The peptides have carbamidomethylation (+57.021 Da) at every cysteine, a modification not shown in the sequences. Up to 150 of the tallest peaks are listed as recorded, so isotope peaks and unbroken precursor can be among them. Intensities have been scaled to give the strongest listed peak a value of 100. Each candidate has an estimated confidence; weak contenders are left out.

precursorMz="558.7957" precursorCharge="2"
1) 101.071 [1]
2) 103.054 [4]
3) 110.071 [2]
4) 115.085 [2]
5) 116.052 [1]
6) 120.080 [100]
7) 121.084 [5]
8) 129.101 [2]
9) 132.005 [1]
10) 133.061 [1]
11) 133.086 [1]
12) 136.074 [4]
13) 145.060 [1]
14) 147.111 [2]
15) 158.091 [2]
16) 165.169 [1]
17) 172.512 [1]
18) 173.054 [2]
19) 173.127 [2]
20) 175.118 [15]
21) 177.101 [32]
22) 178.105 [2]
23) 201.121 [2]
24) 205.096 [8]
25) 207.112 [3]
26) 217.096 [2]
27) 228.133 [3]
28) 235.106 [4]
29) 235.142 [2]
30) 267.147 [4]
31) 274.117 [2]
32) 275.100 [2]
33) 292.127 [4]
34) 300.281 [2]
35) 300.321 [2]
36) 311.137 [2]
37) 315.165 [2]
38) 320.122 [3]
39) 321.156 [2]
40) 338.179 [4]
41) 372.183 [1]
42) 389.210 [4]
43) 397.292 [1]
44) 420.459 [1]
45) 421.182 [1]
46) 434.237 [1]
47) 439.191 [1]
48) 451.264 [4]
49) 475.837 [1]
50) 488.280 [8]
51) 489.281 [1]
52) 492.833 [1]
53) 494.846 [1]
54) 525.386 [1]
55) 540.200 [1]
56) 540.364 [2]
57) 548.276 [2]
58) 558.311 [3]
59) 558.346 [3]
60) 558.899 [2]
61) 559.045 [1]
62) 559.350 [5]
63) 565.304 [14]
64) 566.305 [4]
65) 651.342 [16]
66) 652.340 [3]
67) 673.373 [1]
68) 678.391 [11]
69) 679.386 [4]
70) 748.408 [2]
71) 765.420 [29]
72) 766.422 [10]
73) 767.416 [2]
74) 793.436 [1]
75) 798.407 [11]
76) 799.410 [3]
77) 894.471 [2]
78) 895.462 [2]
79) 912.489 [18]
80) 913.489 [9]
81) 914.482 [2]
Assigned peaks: y1 +R = 175.118, y2 +Y = 338.179, y3 +L = 451.264, y4 +N = 565.304, y5 +L = 678.391, y6 +S = 765.420, y7 +F = 912.489, b2 +GF = 205.096, b4 +FS = 439.191, y1-NH3 = 158.091, y2-NH3 = 321.156, y3-NH3 = 434.237, y4-NH3 = 548.276, y7-H2O = 894.471, y7-NH3 = 895.462, b4-H2O = 421.182, a2 = 177.101, int SL-CO = 173.127, int SL = 201.121, int FS-CO = 207.112, int FS-H2O = 217.096, int LN = 228.133, int FS = 235.106, int SLN = 315.165, imm F = 120.080, imm Y = 136.074, imm F isotope = 121.084, a2 isotope = 178.105, y4 isotope = 566.305, y6 isotope = 766.422, y7 isotope = 913.489
Interpretation: GFFSLNLYR - 0.99
Molecular formula: C54H77N13O13 | Calculated mass: 1115.5764 Da | Bonds covered: 7 of 8 | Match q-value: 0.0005 | Precursor neutral mass: 1115.577 Da

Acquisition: Peptides were generated by digestion with trypsin. Source instrument: Q Exactive HF-X.